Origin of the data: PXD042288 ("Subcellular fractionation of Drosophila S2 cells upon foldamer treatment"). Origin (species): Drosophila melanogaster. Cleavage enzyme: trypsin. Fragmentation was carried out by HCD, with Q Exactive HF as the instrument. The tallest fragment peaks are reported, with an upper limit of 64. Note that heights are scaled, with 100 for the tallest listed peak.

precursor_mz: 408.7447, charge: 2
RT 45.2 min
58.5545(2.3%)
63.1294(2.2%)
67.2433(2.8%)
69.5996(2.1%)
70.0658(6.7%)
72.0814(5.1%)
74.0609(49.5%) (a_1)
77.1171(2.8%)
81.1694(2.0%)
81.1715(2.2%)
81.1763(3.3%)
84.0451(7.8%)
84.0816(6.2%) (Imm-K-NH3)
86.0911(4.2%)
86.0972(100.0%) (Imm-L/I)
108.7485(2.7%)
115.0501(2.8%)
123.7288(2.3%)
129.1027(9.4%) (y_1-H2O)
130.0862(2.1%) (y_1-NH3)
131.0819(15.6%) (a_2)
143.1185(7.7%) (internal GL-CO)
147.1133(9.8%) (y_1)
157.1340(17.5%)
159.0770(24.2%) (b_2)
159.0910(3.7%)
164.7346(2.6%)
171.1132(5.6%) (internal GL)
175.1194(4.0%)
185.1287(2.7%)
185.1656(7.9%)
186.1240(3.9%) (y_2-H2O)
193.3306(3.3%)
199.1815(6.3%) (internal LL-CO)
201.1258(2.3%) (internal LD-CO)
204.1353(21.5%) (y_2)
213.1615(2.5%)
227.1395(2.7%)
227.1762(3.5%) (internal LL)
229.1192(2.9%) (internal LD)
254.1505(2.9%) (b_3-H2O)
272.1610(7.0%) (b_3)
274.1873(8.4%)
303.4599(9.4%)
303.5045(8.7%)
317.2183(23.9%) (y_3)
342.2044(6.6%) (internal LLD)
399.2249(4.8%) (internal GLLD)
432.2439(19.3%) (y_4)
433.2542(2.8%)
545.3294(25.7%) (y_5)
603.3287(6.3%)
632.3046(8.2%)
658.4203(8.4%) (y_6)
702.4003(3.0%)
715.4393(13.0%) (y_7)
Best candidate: TGLLDLGK [99%]
Theoretical neutral mass: 815.4753 Da | Error: -0.5 ppm | Matched intensity: 72% | Bonds covered: 7 of 7 | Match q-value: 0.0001 | Protein: Bifunctional purine biosynthesis protein ATIC (BEST:GH11240, Q9VC18) | Position in protein: 15-22 | Species: Drosophila melanogaster | Neutral mass: 815.475 Da